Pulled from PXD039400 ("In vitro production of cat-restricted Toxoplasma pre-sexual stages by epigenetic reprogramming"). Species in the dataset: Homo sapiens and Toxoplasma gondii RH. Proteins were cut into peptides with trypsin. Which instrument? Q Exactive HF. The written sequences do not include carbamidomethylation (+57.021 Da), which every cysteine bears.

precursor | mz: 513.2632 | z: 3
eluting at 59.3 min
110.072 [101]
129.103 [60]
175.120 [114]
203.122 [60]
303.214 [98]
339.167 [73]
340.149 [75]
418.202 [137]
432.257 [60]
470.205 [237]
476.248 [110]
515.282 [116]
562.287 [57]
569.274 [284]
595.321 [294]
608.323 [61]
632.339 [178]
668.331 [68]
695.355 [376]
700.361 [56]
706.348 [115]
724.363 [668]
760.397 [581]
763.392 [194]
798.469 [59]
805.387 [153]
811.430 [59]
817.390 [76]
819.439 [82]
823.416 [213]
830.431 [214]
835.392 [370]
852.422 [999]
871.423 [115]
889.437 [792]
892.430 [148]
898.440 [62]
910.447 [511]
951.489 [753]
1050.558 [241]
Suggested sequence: QEVMVVQEYEKR (0.99)
Molecular formula: C66H108N18O22S
Monoisotopic mass: 1536.7606 Da
Precursor mass error: +4.6 ppm
Protein's organism: Toxoplasma gondii
Neutral mass: 1536.768 Da
Annotated peaks: y1 at 175.12, y2 at 303.21, y3 at 432.26, y4 at 595.32, y5 at 724.36, y6 at 852.42, y7 at 951.49, y7 2+ at 476.25, y8 at 1050.56, y5-H2O at 706.35, y6-NH3 at 835.39, y6-NH3 2+ at 418.20, b3-H2O at 339.17, b3-NH3 at 340.15, b4-H2O at 470.21, b5-H2O at 569.27